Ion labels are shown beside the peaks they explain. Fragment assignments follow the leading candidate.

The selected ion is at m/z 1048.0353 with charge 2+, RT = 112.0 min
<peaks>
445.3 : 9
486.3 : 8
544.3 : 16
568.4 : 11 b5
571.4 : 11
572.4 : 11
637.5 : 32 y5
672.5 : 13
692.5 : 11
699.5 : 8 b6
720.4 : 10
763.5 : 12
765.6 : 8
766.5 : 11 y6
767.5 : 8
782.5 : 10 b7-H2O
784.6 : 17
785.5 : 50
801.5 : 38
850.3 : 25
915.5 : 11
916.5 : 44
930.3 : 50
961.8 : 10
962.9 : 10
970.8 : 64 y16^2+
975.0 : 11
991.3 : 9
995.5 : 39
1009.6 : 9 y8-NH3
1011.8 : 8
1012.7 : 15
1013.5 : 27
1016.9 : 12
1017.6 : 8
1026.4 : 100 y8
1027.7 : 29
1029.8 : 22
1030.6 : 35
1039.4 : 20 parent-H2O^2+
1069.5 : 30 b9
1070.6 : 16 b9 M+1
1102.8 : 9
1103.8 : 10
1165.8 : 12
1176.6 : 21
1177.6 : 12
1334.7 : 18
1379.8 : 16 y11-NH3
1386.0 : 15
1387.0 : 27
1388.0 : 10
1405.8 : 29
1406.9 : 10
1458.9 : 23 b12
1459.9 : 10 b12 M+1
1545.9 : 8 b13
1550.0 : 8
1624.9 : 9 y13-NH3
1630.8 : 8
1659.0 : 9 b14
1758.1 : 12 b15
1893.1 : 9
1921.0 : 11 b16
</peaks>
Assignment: [+26.0157]-EGLQNMTLRPYESIVYR (85%)
Modifications: an acetaldehyde adduct on the N-terminus
Share of listed intensity explained: 34%
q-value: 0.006
Source protein: Trehalose-6-phosphate hydrolase (treA, P39795)
Location: 540-556
Species: Bacillus subtilis
Measured neutral mass: 2094.056 Da
Order not shown by the fragments: G2-N5, T7-R9, P10-Y11

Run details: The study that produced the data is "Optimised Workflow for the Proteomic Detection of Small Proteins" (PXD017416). The sample was taken from Bacillus subtilis subsp. subtilis str. 168. The sample: strain: 168 trp+; material: cells; extract: trypsin digest; method: LTQ Orbitrap Elite, CID. Digestion enzyme: trypsin. Fragmentation method: CID. Fragment tolerance: 0.5 m/z.